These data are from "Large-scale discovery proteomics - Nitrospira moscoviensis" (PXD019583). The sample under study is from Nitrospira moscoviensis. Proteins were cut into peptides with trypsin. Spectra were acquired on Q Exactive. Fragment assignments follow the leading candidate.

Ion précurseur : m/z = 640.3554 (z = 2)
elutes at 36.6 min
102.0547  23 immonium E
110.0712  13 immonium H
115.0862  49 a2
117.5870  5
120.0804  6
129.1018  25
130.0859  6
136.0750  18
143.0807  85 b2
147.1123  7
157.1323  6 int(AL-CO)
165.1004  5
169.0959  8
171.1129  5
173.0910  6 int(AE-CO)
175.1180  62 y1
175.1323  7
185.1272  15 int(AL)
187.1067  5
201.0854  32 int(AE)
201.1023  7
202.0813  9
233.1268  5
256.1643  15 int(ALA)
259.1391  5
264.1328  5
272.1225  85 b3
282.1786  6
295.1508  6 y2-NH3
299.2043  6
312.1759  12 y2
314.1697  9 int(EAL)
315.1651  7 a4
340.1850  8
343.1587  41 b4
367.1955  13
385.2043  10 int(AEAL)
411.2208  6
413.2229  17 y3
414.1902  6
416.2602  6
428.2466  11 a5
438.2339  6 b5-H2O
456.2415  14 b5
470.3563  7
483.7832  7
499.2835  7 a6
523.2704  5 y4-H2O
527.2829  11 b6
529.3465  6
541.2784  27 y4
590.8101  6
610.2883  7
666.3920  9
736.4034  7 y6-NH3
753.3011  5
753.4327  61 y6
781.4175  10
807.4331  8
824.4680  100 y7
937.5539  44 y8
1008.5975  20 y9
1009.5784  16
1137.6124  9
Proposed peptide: AAEALALVQTHR (prob. 0.99)
Modified residues: none
Calculated monoisotopic mass: 1278.7044 Da
Mass error: -6.4 ppm
Cleavages seen: 9 of 11
Protein: Uncharacterized protein (NITMOv2_1741, A0A0K2GB14)
Species: Nitrospira moscoviensis
Measured neutral mass: 1278.696 Da
Stretches of unproven order: L7-V8